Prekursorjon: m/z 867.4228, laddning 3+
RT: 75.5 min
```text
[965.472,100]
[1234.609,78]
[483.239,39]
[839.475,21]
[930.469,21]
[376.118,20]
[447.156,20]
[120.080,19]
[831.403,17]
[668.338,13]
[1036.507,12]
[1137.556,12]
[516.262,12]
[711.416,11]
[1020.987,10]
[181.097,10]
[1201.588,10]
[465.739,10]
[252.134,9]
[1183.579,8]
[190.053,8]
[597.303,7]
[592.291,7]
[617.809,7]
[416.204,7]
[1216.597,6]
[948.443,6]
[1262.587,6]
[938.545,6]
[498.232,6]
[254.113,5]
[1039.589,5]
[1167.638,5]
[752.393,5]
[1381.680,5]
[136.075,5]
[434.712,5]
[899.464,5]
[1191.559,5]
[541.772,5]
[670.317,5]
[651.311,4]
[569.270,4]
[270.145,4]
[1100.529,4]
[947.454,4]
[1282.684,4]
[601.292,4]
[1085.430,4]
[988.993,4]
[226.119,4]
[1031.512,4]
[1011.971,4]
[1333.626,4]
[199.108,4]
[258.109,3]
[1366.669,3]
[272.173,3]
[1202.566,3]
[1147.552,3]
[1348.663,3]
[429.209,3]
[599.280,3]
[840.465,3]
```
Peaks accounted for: 120.08 (imm(F)) | 136.08 (imm(Y)) | 181.10 (internal-PT-H2O) | 199.11 (internal-PT) | 252.13 (internal-PTA-H2O) | 270.15 (internal-PTA) | 434.71 (y8^2) | 483.24 (y9^2) | 498.23 (b6) | 569.27 (b7) | 599.28 (y5) | 617.81 (y12^2) | 651.31 (b8-NH3) | 668.34 (b8) | 670.32 (y6) | 831.40 (b9) | 930.47 (b10) | 947.45 (y9-H2O) | 948.44 (y9-NH3) | 965.47 (y9) | 1031.51 (b11) | 1036.51 (y10) | 1137.56 (y11) | 1201.59 (b13-H2O) | 1202.57 (b13-NH3) | 1216.60 (y24^2) | 1234.61 (y12) | 1348.66 (b14-H2O) | 1366.67 (b14) | 1381.68 (y13)
Candidates, best first:
- APASGNAVYVTSTFPTAPPTASYSSR [98%]
Elemental formula: C115H174N30O39 | Calculated mass: 2599.2554 Da | Error: -3.4 ppm | Explained intensity: 64% | Backbone bonds with an ion: 15 of 25 | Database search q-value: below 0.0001 | Protein: Choline transporter-like protein (TGME49_220930, S8FAW6) | Precursor neutral mass: 2599.247 Da | Order not shown by the fragments: A1-P2, A3-N6, S12-T13, P19-T20, S22-R26

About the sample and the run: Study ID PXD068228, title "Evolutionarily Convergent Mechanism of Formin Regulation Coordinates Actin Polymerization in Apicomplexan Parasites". The sample originates from Toxoplasma gondii ME49. The sample: strain: ME49; extract: in-gel tryptic digest. Digest: trypsin. Measurements were performed with Orbitrap Eclipse as the instrument.